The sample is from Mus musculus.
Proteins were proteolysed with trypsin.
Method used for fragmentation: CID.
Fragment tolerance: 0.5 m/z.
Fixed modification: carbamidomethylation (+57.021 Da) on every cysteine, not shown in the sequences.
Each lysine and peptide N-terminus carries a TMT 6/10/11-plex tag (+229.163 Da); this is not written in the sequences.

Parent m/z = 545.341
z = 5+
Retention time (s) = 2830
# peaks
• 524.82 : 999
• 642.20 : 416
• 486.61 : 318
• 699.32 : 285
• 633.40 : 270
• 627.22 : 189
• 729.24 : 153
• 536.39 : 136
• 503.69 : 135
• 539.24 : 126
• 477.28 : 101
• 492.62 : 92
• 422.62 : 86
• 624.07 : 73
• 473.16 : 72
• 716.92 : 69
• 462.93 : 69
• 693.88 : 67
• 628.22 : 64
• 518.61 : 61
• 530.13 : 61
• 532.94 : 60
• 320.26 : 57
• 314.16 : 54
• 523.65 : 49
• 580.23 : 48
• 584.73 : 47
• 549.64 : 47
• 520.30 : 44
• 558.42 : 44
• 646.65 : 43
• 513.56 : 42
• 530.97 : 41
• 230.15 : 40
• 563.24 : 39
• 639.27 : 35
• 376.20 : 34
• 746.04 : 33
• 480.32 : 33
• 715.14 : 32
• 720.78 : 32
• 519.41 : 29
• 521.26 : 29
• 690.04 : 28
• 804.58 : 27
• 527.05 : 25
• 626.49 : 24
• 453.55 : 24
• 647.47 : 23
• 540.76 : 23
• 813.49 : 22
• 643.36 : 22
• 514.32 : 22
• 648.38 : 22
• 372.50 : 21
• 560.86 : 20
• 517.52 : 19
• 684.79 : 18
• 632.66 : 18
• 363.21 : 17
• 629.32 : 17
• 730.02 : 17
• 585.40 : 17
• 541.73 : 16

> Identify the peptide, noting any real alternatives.
1. RTSPSKPSSAPALKPGPK (0.99)

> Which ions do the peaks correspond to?
m/z 376.20: y1
m/z 473.16: y2
m/z 530.13: y3
m/z 627.22: y4
m/z 492.62: y5++
m/z 633.40: y8++
m/z 729.24: b10++
m/z 486.61: b10+++
m/z 699.32: b14+++
m/z 628.22: y4 13C

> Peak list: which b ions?
b10 and b14.

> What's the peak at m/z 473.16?
The ion observed at m/z 473.16 is y2. It represents the last 2 residues (PK), charge 1+.